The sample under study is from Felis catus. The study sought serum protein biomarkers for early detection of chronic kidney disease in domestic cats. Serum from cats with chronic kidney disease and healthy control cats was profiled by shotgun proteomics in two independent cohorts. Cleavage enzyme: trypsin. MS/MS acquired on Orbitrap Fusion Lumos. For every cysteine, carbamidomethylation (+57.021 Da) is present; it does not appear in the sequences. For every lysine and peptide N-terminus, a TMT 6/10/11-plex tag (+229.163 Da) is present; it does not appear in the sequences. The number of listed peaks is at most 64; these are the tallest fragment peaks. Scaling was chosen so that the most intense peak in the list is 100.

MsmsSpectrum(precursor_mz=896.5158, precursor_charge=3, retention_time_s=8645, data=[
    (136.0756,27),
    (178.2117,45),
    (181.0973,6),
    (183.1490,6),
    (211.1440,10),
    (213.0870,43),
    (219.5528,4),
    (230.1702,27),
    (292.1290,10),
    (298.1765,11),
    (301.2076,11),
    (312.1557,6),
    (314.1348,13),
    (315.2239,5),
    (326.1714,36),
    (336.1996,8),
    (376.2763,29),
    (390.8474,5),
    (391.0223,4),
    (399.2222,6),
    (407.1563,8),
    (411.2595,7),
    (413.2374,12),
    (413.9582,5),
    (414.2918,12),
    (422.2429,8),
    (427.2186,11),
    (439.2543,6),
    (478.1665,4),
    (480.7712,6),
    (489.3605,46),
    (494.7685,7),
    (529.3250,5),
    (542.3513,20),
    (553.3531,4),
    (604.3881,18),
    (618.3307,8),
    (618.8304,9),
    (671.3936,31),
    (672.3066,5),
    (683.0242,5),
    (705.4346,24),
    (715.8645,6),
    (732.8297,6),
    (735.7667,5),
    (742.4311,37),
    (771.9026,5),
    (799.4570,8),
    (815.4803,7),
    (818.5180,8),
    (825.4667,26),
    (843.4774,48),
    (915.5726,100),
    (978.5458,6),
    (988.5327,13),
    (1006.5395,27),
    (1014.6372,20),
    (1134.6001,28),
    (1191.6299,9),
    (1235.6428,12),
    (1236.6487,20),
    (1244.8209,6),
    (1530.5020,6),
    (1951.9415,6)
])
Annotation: 136.0756 is imm(Y), 183.1490 is internal PL-28, 211.1440 is internal PL, 213.0870 is internal PD, 230.1702 is tag ion, 292.1290 is internal YQ, 301.2076 is b1, 314.1348 is internal TPD, 326.1714 is internal PDI, 376.2763 is y1, 411.2595 is internal VPLT, 414.2918 is b2, 427.2186 is internal TPDI, 439.2543 is internal PDII, 489.3605 is y2, 542.3513 is b3, 604.3881 is y3, 671.3936 is b4, 705.4346 is y4, 742.4311 is b5, 815.4803 is a6, 818.5180 is y5, 825.4667 is b6-18, 843.4774 is b6, 915.5726 is y6, 978.5458 is a7, 988.5327 is b7-18, 1006.5395 is b7, 1014.6372 is y7, 1134.6001 is b8, 1235.6428 is b9
Proposed peptides:
* ALQEATYQTPDIIVPLTDLK [very high]
Modifications: only the fixed ones
Mass error: +2.1 ppm
Share of listed intensity explained: 73%
Cleavages seen: 16 of 19
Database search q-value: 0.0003
Protein: Vitellogenin domain-containing protein (APOB, A0ABI7X5H2)
Measured neutral mass: 2686.526 Da
Order not shown by the fragments: P10-I13